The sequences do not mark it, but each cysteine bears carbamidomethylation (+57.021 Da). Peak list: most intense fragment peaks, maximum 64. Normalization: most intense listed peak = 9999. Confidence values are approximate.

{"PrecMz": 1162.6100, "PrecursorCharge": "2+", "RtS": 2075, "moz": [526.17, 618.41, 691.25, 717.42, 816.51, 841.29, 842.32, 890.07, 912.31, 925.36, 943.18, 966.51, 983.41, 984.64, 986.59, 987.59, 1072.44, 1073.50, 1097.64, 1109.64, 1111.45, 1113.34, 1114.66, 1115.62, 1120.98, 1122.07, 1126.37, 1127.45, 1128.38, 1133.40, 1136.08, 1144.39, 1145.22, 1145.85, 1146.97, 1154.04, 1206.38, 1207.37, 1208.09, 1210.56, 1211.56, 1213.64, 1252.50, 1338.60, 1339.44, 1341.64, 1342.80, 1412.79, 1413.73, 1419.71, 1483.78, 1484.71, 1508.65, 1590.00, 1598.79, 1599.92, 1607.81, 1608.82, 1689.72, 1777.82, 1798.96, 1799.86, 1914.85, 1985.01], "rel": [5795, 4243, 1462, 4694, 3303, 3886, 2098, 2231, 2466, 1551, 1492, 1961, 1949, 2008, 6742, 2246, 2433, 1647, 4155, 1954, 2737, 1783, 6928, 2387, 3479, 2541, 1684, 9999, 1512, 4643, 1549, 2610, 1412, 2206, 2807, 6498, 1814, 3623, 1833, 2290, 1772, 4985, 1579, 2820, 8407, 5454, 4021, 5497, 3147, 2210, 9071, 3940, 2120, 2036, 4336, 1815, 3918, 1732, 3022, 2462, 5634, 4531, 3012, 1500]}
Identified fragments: 526.17 -> b6; 618.41 -> y6; 717.42 -> y7; 816.51 -> y8; 841.29 -> b9; 842.32 -> b9 13C; 912.31 -> b10; 966.51 -> b11-NH3; 983.41 -> b11; 986.59 -> y10; 987.59 -> y10 13C; 1097.64 -> y11-NH3; 1111.45 -> b12; 1114.66 -> y11; 1115.62 -> y11 13C; 1154.04 -> precursor-H2O^2; 1210.56 -> b13; 1211.56 -> b13 13C; 1213.64 -> y12; 1338.60 -> b14; 1341.64 -> y13; 1342.80 -> y13 13C; 1412.79 -> y14; 1413.73 -> y14 13C; 1483.78 -> y15; 1484.71 -> y15 13C; 1508.65 -> b16; 1598.79 -> y16; 1599.92 -> y16 13C; 1607.81 -> b17; 1608.82 -> b17 13C; 1777.82 -> b19; 1798.96 -> y18; 1799.86 -> y18 13C; 1985.01 -> y20
Ranked matches:
- PGANADSLDAAQVQGLVVAGELTK, probability 99%
Modifications: none
Molecular formula: C99H166N28O36
Intensity explained: 63%
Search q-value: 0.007
Observed mass: 2323.205 Da

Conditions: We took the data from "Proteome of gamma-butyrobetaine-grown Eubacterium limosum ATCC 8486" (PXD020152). The sample was taken from Eubacterium limosum. Proteome of Eubacterium limosum grown on gamma-butyrobetaine to identify enzymes for its demethylation. Four biological replicate cultures were analyzed; comparison to lactate-grown cells comes from earlier datasets. Recorded for this sample: strain: ATCC 8486; genome: CP019962.1; material: cells; treatment: gamma-butyrobetaine as growth substrate; dose: 50 mM; medium: defined anaerobic low salt medium. The digestion used trypsin. Spectrometer: Orbitrap Fusion. Low-resolution MS/MS; allow 0.5 m/z on fragment masses.